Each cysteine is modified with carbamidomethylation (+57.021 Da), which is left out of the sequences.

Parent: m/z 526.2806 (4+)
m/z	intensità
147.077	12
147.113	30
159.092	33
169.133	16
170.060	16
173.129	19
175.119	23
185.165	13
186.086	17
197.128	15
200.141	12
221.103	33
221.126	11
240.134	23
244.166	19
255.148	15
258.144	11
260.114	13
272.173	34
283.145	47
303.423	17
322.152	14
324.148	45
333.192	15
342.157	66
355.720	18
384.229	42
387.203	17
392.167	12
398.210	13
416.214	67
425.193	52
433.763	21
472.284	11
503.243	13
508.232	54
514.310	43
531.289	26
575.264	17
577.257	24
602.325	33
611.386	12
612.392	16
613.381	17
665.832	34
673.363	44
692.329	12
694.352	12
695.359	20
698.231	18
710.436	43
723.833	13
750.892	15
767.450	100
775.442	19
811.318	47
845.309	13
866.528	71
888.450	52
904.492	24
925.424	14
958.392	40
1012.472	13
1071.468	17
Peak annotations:
147.113	y1 +K
416.214	y4 +PGD
692.329	y6 +FE
888.450	y8 +PV
665.832	y12^2
750.892	y14^2 +AV
531.289	b5
602.325	b6 +A
673.363	b7 +A
398.210	y4-H2O
Best match: KSPFAAAVGQEKPVFEPGDK
Assignment confidence: 0.90
Modifications: none; Chemical formula: C96H148N24O29; Share of listed intensity explained: 19%; Bond coverage: 8 of 19; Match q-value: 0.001; Species: Homo sapiens; Residues the ladder does not order: K1-A5, G9-K12, P13-V14, F15-E16, P17-D19

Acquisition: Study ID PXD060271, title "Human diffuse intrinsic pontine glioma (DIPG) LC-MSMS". Origin (species): Homo sapiens. Experimental condition: material: cells; extract: anti-Flag immunoprecipitation. The proteins were cleaved with trypsin. Setup: Q Exactive HF, HCD.